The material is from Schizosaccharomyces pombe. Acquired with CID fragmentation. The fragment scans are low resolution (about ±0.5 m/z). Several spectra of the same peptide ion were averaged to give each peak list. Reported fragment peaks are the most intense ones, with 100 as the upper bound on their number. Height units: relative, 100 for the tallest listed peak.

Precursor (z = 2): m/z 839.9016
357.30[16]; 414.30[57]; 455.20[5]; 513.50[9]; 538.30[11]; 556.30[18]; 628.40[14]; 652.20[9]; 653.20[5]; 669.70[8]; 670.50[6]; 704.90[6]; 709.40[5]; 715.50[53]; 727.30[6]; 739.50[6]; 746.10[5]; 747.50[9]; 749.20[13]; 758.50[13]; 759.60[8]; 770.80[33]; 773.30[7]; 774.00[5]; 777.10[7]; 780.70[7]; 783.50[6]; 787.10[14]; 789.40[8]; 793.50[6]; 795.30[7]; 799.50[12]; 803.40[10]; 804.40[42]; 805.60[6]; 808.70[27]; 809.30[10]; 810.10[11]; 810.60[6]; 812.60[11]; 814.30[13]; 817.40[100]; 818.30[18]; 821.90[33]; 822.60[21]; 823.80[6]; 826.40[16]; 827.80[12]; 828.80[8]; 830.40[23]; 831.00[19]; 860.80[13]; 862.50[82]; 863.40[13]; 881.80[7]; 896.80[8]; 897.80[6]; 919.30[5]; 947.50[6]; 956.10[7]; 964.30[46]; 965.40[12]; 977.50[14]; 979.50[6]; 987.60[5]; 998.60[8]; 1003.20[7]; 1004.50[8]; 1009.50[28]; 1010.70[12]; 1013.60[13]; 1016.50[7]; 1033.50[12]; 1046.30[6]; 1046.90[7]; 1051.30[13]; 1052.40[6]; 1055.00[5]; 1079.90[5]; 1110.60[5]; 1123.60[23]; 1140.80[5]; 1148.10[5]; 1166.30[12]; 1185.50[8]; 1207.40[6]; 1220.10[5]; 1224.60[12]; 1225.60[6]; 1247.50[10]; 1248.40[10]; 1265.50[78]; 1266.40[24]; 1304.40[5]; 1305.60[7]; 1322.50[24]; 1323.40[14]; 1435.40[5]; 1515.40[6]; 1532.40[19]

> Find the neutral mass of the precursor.
1677.789 Da, calculated as (m/z − 1.00728) × 2.

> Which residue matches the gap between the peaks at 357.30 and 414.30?
The gap comes to 57.00. The residue that fits is glycine (G), residue mass 57.02.

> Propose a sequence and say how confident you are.
* Q[Gln->pyro-Glu]DDLTNFFSDVGPIK (high, 99%)

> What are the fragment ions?
- 357.30: y3
- 414.30: y4
- 513.50: y5
- 628.40: y6
- 715.50: y7
- 862.50: y8
- 1009.50: y9
- 1123.60: y10
- 1224.60: y11
- 455.20: b4
- 556.30: b5
- 817.40: b7
- 964.30: b8
- 1265.50: b11
- 1322.50: b12
- 538.30: b5-H2O
- 652.20: b6-H2O
- 947.50: b8-NH3
- 1033.50: b9-H2O
- 1247.50: b11-H2O
- 1305.60: b12-NH3
- 789.40: a7
- 831.00: prec-H2O^2
- 818.30: b7 M+1
- 863.40: y8 M+1
- 965.40: b8 M+1
- 1225.60: y11 M+1
- 1248.40: b11-H2O M+1
- 1266.40: b11 M+1
- 1323.40: b12 M+1

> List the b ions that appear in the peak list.
b4, b5, b7, b8, b11 and b12.